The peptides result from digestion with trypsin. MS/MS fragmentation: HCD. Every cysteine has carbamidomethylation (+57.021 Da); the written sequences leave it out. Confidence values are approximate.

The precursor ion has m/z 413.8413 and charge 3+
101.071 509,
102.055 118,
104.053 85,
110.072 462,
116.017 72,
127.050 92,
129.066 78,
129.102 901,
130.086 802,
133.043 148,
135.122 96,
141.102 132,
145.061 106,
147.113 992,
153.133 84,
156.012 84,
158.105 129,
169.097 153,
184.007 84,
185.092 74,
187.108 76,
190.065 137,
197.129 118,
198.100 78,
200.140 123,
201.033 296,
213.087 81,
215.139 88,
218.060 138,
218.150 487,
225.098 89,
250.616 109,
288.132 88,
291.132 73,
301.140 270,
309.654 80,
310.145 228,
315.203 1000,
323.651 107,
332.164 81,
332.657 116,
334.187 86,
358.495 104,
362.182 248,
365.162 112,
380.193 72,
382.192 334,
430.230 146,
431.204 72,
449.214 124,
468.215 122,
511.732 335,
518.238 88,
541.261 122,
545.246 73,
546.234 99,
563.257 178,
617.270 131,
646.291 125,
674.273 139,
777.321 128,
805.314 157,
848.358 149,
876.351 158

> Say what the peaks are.
y1 +K at 147.113 | y2 +A at 218.150 | y6++ at 382.192 | y8++ +GD at 468.215 | y9++ +S at 511.732 | b2 +GC at 218.060 | y1-H2O at 129.102 | y1-NH3 at 130.086 | y2-H2O at 200.140 | y3-NH3 at 332.164 | a2 at 190.065 | int EREM at 546.234 | imm. E at 102.055 | imm. M at 104.053 | imm. C(cam) at 133.043

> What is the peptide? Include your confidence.
GCSGDEREMAK
Confidence in the match: 99%

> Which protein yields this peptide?
Villin-1 (Vil1, Q62468), residues 561 to 571.